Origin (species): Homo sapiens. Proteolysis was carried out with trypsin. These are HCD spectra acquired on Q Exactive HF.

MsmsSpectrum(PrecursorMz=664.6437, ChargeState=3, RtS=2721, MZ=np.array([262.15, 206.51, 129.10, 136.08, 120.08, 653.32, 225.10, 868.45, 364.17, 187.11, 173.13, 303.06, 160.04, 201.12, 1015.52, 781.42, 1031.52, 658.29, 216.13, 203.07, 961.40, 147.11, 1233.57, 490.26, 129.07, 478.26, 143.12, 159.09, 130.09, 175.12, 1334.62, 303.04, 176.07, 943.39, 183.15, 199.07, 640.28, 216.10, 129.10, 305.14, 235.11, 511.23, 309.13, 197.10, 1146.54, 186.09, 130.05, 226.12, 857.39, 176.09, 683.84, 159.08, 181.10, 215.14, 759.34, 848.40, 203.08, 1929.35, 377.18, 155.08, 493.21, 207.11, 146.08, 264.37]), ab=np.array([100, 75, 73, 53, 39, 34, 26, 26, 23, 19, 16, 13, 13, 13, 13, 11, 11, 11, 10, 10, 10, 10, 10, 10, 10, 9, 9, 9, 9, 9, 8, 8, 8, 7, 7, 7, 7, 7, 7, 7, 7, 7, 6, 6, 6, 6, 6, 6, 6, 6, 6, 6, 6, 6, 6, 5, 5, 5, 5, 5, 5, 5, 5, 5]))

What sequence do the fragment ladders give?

Precursor at m/z 664.6437 and 3+, hence neutral mass 1990.909 Da.

In the y series, reading runs from the C-terminus and begins at water plus a proton (19.018):
y1 175.12: +156.10 = R
y2 262.15: +87.03 = S
y3 377.18: +115.03 = D
y4 490.26: +113.08 = L/I
y5 653.32: +163.06 = Y
y6 781.42: +128.10 = K
y7 868.45: +87.03 = S
y8 1031.52: +163.07 = Y
y9 1146.54: +115.02 = D
y10 1233.57: +87.03 = S
y11 1334.62: +101.05 = T
Final y -> MH+: 657.30 = an unread stretch

b ladder as read from the N-terminus, with a proton (1.007) as the base:
b2 225.10: +224.09 = a gap that could be H + S
b ion 511.23: +286.13 = an unread stretch
b ion 658.29: +147.06 = F
b ion 759.34: +101.05 = T
b ion 961.40: +202.06 = a gap that could be A + M, or C + V, or D + S

Combined: [224.09 Da][286.13 Da]FTSDYSKYLDSR. These steps give only the mass of each gap. I and L are not distinguished.

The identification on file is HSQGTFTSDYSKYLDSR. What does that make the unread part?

224.09: HS, 224.091 by calculation
286.13: QGT, 286.128 by calculation
Whole peptide: calculated 1990.902 Da, measured 1990.909.

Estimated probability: 99%
Marked peaks:
imm(F)	120.08
imm(Y)	136.08
int. GT	159.08
y1	175.12
int. QG	186.09
a2	197.10
int. SD	203.07
int. SQ	216.10
int. SK	216.13
b2	225.10
y2	262.15
y3	377.18
y4	490.26
b5-18	493.21
b5	511.23
b6-18	640.28
y5	653.32
b6	658.29
b7	759.34
y6	781.42
y7	868.45
b9-18	943.39
b9	961.40
y8	1031.52
y9	1146.54
y10	1233.57
y11	1334.62